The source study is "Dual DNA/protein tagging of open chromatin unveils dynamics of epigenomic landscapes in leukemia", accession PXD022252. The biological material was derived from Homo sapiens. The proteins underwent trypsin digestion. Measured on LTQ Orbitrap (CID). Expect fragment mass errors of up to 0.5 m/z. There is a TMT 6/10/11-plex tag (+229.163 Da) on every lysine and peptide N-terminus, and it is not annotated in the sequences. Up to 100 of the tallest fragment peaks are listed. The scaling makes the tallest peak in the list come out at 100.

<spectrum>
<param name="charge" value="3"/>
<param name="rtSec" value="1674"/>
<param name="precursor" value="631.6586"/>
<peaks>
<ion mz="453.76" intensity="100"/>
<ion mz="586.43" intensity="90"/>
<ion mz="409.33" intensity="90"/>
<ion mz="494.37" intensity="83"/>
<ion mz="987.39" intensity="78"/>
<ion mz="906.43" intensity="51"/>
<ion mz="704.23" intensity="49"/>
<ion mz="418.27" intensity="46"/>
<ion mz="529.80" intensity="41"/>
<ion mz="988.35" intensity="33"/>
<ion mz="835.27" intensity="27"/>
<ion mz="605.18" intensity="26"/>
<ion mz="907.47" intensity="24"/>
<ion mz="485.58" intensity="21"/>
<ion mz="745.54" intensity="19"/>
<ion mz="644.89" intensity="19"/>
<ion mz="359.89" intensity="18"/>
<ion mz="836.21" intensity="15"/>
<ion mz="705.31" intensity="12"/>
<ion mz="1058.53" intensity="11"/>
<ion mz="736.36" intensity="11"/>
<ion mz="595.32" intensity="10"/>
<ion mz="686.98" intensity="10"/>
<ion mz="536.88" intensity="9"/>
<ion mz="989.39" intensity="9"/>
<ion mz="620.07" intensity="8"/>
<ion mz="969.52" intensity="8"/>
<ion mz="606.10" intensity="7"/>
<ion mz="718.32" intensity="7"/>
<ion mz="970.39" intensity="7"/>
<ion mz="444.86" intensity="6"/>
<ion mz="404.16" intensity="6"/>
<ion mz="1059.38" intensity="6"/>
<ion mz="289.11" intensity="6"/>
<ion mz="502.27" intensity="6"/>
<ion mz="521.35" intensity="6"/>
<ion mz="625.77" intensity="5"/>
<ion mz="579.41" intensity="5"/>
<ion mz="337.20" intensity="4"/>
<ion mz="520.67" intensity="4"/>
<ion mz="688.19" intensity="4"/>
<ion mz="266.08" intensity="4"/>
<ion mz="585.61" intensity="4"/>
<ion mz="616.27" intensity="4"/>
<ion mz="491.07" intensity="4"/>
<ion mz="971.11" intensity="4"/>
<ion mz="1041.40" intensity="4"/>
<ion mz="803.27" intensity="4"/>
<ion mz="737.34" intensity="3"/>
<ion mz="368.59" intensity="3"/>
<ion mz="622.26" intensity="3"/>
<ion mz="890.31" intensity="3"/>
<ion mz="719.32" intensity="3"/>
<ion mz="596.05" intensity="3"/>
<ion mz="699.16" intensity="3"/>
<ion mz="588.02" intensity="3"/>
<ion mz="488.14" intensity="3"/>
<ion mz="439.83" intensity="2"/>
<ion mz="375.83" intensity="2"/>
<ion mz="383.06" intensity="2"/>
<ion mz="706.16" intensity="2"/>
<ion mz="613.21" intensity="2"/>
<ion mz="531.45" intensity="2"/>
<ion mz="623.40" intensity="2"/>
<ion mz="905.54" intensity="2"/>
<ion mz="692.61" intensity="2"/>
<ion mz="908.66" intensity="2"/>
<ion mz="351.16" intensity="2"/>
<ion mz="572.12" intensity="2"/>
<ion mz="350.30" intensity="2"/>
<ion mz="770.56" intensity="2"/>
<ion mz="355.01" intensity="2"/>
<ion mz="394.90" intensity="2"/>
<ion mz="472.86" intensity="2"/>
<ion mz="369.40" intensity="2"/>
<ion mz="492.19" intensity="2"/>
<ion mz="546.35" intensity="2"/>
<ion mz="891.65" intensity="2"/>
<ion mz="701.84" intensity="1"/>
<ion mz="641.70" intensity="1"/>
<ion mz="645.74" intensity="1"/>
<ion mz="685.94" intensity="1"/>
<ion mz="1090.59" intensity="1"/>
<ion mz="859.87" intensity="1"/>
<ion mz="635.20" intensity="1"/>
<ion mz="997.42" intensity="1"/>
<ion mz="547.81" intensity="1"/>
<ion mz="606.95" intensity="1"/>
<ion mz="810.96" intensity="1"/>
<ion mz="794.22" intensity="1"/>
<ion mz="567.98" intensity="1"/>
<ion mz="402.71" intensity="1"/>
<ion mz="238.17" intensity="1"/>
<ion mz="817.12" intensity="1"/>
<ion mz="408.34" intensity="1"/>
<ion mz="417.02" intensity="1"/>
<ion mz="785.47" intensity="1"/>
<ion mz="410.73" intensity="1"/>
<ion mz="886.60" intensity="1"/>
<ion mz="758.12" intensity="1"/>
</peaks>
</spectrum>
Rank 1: GSNFTVAPSVVNSDNR
Reliability: 99%
PTMs: only the fixed ones
Chemical formula: C77[13C]4H130N23[15N]O28
Calculated monoisotopic mass: 1891.9591 Da
Error: -2.7 ppm
Matched intensity: 73%
Cleavages seen: 11 of 15
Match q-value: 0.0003
Order taken from the database: G1-N3, F4-T5, N15-R16
Matched peaks: y2 289.11, y3 404.16, b6^2 418.27, b7^2 453.76, b3 488.14, y4 491.07, y4 M+1 492.19, y9^2 494.37, b8^2 502.27, y10^2 529.80, b9-H2O^2 536.88, y11^2 579.41, b10-H2O^2 586.43, b10^2 595.32, y5 605.18, y5 M+1 606.10, b11^2 644.89, y6 704.23, y6 M+1 705.31, b5-H2O 718.32, b5 or b13-H2O^2 736.36, b13^2 745.54, y7 803.27, b6 835.27, b6 M+1 836.21, y8 890.31, b7 906.43, b7 M+1 907.47, y9 987.39, y9 M+1 988.35, y10-NH3 1041.40, y10 1058.53, y10 M+1 1059.38